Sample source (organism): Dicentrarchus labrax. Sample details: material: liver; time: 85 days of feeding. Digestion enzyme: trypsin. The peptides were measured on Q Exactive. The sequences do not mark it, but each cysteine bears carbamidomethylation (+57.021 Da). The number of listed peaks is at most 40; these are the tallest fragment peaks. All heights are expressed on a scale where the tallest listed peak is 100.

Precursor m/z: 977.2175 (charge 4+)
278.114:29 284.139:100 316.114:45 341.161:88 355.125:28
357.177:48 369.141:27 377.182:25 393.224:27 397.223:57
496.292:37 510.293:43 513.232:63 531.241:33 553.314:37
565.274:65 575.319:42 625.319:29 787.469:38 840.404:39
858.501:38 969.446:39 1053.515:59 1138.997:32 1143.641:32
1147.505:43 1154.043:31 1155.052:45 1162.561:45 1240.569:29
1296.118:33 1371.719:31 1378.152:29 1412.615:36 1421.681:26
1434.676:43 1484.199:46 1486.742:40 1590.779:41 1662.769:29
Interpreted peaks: 316.114 EEG internal | 341.161 GPW internal | 369.141 b4-H2O | 377.182 VNY internal | 397.223 PWL internal | 496.292 PWLV internal | 510.293 y4 | 625.319 y5 | 840.404 b8 | 969.446 y8 | 1154.043 y19++ | 1296.118 y22++ | 1412.615 y12 | 1434.676 y24++ | 1484.199 y25++ | 1662.769 y14
Match: GAEEGPWLVVNYGNLAWLHHHLGEQEESQDYLSK, 0.90
Mods: none
Molecular formula: C176H253N47O55
Monoisotopic mass: 3904.8445 Da
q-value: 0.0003
Order not shown by the fragments: G1-L8, N11-Y12, G13-L15, A16-H20, H21-L22, G23-E26, E27-Q29, Y31-K34